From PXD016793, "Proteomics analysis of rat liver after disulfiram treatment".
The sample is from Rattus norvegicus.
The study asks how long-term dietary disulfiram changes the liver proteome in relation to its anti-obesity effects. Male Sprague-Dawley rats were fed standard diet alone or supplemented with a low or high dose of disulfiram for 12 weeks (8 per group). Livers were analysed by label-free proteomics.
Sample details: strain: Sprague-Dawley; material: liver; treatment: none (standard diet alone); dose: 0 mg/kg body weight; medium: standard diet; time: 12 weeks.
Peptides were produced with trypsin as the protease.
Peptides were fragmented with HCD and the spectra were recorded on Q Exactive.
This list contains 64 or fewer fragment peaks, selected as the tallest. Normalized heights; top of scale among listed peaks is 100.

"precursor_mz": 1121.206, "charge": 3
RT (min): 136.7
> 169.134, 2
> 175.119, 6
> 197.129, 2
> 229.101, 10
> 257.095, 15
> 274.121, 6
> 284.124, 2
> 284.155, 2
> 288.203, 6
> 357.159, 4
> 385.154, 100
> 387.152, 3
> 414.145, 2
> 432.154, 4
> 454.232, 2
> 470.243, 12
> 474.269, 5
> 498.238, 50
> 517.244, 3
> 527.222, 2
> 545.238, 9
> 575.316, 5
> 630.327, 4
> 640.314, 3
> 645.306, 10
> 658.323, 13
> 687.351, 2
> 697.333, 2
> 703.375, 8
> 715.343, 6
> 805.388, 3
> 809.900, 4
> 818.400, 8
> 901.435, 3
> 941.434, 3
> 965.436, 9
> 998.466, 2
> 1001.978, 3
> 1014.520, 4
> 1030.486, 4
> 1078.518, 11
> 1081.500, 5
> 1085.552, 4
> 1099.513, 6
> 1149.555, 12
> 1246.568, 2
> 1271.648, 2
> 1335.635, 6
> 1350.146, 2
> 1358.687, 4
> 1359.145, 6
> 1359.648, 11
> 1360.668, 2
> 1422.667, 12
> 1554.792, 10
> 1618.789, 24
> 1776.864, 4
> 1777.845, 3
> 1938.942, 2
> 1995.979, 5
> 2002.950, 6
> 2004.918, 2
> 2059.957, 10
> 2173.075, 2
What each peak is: 175.119 (y1 +R) | 288.203 (y2 +I) | 474.269 (y4 +GE) | 575.316 (y5 +T) | 703.375 (y6 +Q) | 818.400 (y7 +D) | 965.436 (y8 +M[+15.9949]) | 1078.518 (y9 +L) | 1149.555 (y10 +A) | 1335.635 (y11 +W) | 1422.667 (y12 +S) | 1618.789 (y14 +PV) | 809.900 (y14 2+) | 1776.864 (y16 +GT) | 2002.950 (y18 +PE) | 1001.978 (y18 2+) | 2059.957 (y19 +G) | 1030.486 (y19 2+) | 2173.075 (y20 +L) | 1359.145 (y25 2+) | 257.095 (b2 +C[+39.9949]I) | 385.154 (b3 +Q) | 498.238 (b4 +I) | 645.306 (b5 +F) | 1359.648 (b12) | 901.435 (y8-CH4SO) | 1014.520 (y9-CH4SO) | 1085.552 (y10-CH4SO) | 1554.792 (y14-CH4SO) | 1995.979 (y19-CH4SO) | 1350.146 (y25-H2O 2+) | 229.101 (a2) | 357.159 (a3) | 470.243 (a4) | 169.134 (internal PV-CO) | 197.129 (internal PV) | 274.121 (internal C[+57.0215]L) | 284.124 (internal GPE) | 432.154 (internal PSSC[+57.0215]) | 545.238 (internal PSSC[+57.0215]L) | 658.323 (internal PSSC[+57.0215]LL)
Assignment: C[+39.9949]IQIFPSSC[+57.0215]LLGPEGTPVSWALM[+15.9949]DQTGEIR
Confidence in the match: favoured
Other possibilities: none